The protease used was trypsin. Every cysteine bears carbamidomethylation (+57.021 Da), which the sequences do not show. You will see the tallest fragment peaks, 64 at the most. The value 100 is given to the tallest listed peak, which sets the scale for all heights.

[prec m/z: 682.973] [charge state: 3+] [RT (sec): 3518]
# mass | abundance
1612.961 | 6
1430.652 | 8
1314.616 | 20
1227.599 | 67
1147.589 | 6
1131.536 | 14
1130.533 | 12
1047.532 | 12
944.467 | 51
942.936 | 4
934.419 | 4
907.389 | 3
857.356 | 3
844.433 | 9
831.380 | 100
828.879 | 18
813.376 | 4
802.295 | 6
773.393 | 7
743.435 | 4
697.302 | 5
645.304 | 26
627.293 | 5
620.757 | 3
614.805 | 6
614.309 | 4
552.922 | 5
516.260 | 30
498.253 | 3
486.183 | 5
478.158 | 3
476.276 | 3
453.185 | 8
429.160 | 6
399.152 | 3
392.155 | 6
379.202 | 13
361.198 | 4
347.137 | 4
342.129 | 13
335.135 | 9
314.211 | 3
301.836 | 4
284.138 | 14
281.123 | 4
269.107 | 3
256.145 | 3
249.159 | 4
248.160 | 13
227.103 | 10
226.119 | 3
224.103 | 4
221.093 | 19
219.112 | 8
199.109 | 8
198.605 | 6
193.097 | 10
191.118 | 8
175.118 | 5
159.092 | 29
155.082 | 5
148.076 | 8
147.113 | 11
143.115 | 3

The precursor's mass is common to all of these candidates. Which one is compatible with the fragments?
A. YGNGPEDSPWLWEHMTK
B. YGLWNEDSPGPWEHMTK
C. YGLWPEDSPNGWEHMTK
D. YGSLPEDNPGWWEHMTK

A - YGNGPEDSPWLWEHMTK. Number of matched b and y ions: 14 for A, 8 for B, 8 for C and 7 for D.

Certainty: 0.99
Fragment matches:
ion	m/z
y1	147.11
int(GP)	155.08
Imm-W	159.09
a2	193.10
int(PE-CO)	199.11
b2	221.09
int(PE)	227.10
y2	248.16
int(PW-CO)	256.15
int(HM)	269.11
int(PW)	284.14
b3	335.14
int(PED)	342.13
y3	379.20
b4	392.16
int(GPED)	399.15
int(PEDS)	429.16
int(WEH)	453.19
y4-H2O	498.25
y4	516.26
y9++	614.31
y5-H2O	627.29
y5	645.30
b8-H2O	802.30
y6-H2O	813.38
y6	831.38
y7	944.47
y8	1130.53
y8 13C	1131.54
y9	1227.60
y10	1314.62